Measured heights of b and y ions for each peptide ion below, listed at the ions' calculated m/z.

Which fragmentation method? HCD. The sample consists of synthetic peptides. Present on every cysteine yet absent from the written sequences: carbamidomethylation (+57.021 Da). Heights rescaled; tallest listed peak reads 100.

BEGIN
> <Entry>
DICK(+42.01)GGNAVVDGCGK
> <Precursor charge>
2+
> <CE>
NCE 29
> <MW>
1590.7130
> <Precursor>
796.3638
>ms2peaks
147.113, 2 [y1+]
204.134, 12 [y2+]
229.118, 11 [b2+]
364.165, 9 [y3+]
389.149, 15 [b3+]
421.186, 35 [y4+]
536.213, 46 [y5+]
602.293, 6 [y12++]
616.276, 3 [b5+]
635.282, 48 [y6+]
673.297, 14 [b6+]
682.308, 31 [y13++]
734.350, 20 [y7+]
805.387, 17 [y8+]
858.377, 13 [b8+]
919.430, 12 [y9+]
976.452, 21 [y10+]
1033.473, 100 [y11+]
1203.579, 30 [y12+]
1363.609, 8 [y13+]
END

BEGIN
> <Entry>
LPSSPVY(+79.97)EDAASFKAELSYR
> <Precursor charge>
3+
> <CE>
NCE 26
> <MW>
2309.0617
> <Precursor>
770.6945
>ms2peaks
175.119, 4 [y1+]
211.144, 14 [b2+]
298.176, 11 [b3+]
385.208, 18 [b4+]
425.214, 5 [y3+]
433.740, 7 [y7++]
507.274, 5 [y8++]
538.298, 7 [y4+]
550.790, 9 [y9++]
581.329, 2 [b6+]
586.309, 2 [y10++]
621.828, 21 [y11++]
667.341, 7 [y5+]
679.341, 4 [y12++]
738.378, 28 [y6+]
743.862, 4 [y13++]
822.371, 4 [b15++]
865.377, 9 [y14++]
866.473, 5 [y7+]
886.893, 4 [b16++]
914.911, 5 [y15++]
963.438, 100 [y16++]
1006.954, 33 [y17++]
1013.541, 2 [y8+]
1050.470, 60 [y18++]
1068.429, 7 [b9+]
1098.996, 11 [y19++]
1100.573, 5 [y9+]
1171.611, 2 [y10+]
END

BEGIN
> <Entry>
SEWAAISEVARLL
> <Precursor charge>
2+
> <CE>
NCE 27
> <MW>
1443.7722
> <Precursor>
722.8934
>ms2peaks
132.102, 9 [y1+]
217.082, 9 [b2+]
245.186, 16 [y2+]
401.287, 15 [y3+]
403.161, 30 [b3+]
472.324, 16 [y4+]
474.198, 28 [b4+]
545.235, 36 [b5+]
571.393, 16 [y5+]
600.804, 13 [b11++]
614.856, 12 [y11++]
658.320, 18 [b6+]
700.435, 20 [y6+]
787.467, 100 [y7+]
900.551, 53 [y8+]
971.588, 53 [y9+]
1042.625, 33 [y10+]
1044.500, 3 [b10+]
1200.601, 14 [b11+]
1228.705, 8 [y11+]
END